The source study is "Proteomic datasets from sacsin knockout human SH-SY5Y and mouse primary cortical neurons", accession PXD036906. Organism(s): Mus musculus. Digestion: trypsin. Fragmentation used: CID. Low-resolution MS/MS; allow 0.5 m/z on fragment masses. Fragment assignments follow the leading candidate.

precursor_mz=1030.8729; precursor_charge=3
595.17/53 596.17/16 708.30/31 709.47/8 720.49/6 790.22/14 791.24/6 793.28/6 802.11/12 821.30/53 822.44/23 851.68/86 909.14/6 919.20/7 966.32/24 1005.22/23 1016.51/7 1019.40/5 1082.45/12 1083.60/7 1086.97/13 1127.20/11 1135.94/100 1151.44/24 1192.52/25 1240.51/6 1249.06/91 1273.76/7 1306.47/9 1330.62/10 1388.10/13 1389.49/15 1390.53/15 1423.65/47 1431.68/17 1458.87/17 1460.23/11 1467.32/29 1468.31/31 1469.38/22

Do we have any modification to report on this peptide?
Yes, as follows: a TMT 6/10/11-plex tag on the N-terminus and a TMT 6/10/11-plex tag on K13.

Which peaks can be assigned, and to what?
{"y8": 790.22, "y9": 919.20, "y10": 1082.45, "y11++": 720.49, "y12++": 802.11, "y13++": 851.68, "y14++": 909.14, "y15++": 966.32, "y18++": 1135.94, "y20++": 1249.06, "y21++": 1306.47, "y22++": 1388.10, "b3": 595.17, "b4": 708.30, "b5": 821.30, "b10": 1389.49, "b13++": 1005.22, "b15++": 1151.44, "b18++": 1273.76, "b19++": 1330.62, "b21++": 1423.65, "b22++": 1458.87, "y17++ or b14++": 1086.97, "y19++ or b16-H2O++": 1192.52, "b3 13C": 596.17, "b4 13C": 709.47, "y8 13C": 791.24, "b5 13C": 822.44, "y10 13C": 1083.60, "b10 13C": 1390.53}

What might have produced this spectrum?
[TMT6plex]-SYDLLPIENDVYK[TMT6plex]YETSGIGEAR
Estimated confidence: secure, 99%
Close rivals: -

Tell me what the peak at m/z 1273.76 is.
Peak m/z 1273.76 -> b18++: the first 18 residues (SYDLLPIENDVYKYETSG), charge 2+.

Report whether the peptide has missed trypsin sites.
Yes: after K13 (1 in all).